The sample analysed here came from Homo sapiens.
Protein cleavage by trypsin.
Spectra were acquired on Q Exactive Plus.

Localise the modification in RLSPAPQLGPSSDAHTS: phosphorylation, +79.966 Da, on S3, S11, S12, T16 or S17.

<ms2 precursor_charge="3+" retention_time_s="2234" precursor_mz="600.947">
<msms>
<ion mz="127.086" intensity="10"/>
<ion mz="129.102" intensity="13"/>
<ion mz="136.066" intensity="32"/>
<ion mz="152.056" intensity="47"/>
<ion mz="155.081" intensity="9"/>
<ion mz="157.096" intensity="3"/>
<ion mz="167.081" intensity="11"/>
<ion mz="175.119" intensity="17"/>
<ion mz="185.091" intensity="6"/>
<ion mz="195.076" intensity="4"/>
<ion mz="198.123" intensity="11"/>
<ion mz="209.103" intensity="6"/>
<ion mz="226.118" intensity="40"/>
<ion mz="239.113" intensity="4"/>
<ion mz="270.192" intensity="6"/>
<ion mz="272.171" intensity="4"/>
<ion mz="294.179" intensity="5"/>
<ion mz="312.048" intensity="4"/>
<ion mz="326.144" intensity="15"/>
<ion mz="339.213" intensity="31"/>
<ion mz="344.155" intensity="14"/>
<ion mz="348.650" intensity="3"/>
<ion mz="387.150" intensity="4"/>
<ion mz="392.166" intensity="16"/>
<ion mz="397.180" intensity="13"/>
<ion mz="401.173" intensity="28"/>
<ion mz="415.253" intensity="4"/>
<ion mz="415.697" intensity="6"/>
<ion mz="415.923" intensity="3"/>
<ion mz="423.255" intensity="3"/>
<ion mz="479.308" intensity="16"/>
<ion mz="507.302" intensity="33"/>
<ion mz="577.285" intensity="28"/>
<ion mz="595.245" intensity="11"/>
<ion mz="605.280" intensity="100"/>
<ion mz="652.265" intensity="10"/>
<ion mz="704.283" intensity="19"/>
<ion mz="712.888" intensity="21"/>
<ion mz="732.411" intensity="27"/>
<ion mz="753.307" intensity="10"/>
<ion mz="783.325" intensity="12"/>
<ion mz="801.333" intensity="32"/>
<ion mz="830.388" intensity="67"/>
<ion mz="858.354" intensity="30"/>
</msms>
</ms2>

Judged by b5 at 605.280, y8 at 801.333 and b7 at 830.388, the fit is to S3 and not to S11. On the basis of b5 at 605.280, y8 at 801.333 and b7 at 830.388, the site that fits is S3, not S12. Ion(s) b5 at 605.280, y8 at 801.333 and b7 at 830.388: match for S3, no match for T16. With the modification at S3, the peptide reads RLS(ph)PAPQLGPSSDAHTS.

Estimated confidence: 99%
Assignments:
y3 344.155
y7 704.283
y8 801.333
y8++ 401.173
y9 858.354
b2 270.192
b5 605.280
b7 830.388
b7++ 415.697
y3-H2O 326.144
y4-H2O 397.180
y8-H2O 783.325
y8-H2O++ 392.166
b2-NH3++ 127.086
b3-H3PO4 339.213
b5-H3PO4 507.302
b7-H3PO4 732.411
b8-H3PO4++ 423.255
a5 577.285
int. GP 155.081
int. PS-CO 157.096
int. PS-H2O 167.081
int. PS 185.091
int. PQ-CO 198.123
int. AH 209.103
int. PQ 226.118
int. HT 239.113
int. PSSD 387.150
int. PSSDAH 595.245